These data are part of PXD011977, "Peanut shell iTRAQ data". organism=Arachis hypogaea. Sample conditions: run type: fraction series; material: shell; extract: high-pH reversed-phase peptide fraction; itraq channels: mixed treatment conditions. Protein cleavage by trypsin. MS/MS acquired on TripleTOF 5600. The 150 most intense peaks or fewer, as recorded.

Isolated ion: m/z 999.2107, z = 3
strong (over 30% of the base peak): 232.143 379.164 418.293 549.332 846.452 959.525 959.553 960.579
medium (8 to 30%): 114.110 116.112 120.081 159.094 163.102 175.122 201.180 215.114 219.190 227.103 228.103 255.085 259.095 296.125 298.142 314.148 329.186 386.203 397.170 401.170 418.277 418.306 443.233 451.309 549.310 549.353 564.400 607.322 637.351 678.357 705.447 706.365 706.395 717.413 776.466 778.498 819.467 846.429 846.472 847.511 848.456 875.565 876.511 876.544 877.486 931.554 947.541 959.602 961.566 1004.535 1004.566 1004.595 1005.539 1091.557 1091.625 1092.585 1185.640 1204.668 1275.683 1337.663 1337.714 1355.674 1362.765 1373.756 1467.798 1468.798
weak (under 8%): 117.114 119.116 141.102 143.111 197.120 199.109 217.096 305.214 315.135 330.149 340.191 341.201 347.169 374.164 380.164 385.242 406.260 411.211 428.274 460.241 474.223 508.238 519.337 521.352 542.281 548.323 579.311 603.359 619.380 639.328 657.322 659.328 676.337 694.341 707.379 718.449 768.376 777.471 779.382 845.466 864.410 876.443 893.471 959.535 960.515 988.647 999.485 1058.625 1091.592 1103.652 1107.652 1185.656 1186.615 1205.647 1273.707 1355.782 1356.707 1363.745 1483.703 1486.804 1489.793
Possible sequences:
  [+304.2054]-LMPAELPESTLFSALSGAGIVFLDGR (99%)
Mods: an iTRAQ 8-plex tag on the N-terminus
Chemical formula: C129[13C]7H219N32[15N]O40S
Monoisotopic mass: 2994.6043 Da
Mass error: +2.0 ppm
Matched intensity: 33%
Bonds covered: 21 of 25
Neutral mass: 2994.610 Da
Order taken from the database: P3-A4, P7-E8, S9-T10, F22-L23
Identified fragments: 175.122 = y1, 232.143 = y2, 347.169 = y3, 607.322 = y5, 706.395 = y6, 819.467 = y7, 876.511 = y8, 947.541 = y9, 1004.566 = y10, 1091.592 = y11, 1204.668 = y12, 1275.683 = y13, 1362.765 = y14, 418.293 = b1, 549.332 = b2, 717.413 = b4, 846.472 = b5, 959.553 = b6, 1185.656 = b8, 1373.756 = b10, 1486.804 = b11, 215.114 = y2-NH3, 443.233 = y4-NH3, 1468.798 = b11-H2O, 521.352 = a2, 298.142 = int PAE, 305.214 = cleaved tag, 114.110 = reporter ion, 116.112 = reporter ion, 117.114 = reporter ion, 119.116 = reporter ion